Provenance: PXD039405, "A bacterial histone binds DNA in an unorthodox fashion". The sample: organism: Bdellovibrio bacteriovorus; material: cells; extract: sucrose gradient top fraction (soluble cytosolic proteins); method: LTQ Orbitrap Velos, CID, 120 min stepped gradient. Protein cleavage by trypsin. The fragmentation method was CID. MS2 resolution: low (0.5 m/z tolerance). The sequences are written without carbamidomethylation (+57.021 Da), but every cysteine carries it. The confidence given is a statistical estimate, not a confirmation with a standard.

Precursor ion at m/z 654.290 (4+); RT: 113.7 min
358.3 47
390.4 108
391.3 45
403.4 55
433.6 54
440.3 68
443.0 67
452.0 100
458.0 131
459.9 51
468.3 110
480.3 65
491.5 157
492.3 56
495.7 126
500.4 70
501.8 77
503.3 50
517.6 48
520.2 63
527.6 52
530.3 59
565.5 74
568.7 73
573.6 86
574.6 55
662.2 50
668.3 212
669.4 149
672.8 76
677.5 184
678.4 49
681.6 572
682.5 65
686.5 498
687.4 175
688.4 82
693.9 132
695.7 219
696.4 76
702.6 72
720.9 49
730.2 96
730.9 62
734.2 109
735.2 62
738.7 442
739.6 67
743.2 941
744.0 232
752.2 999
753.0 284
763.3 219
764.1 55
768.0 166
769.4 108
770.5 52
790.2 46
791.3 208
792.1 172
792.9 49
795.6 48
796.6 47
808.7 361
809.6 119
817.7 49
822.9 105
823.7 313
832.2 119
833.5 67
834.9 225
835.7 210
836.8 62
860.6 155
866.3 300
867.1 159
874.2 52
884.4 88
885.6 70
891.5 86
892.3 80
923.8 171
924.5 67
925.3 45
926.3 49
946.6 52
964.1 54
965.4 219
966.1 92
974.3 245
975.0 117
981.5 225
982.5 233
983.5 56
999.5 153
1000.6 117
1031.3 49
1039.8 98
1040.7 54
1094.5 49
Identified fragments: 390.4 y3, 668.3 y5, 769.4 y6, 884.4 y7, 999.5 y8, 695.7 b12^2, 752.2 b13^2, 808.7 b14^2, 866.3 b15^2, 923.8 b16^2, 974.3 b17^2, 1039.8 b18^2, 823.7 b21^3, 981.5 y8-18, 686.5 b12-18^2, 743.2 b13-18^2, 770.5 y6 isotope, 1000.6 y8 isotope
Candidate: DAGIHHMYEM[+15.9949]STLIDDTMFNEK
Est. probability: 0.80
Other candidates: DAGIHHM[+15.9949]YEMSTLIDDTMFNEK (confidence 0.20)
The doubt is over which residue is modified.
Species: Bdellovibrio bacteriovorus
Observed mass: 2613.131 Da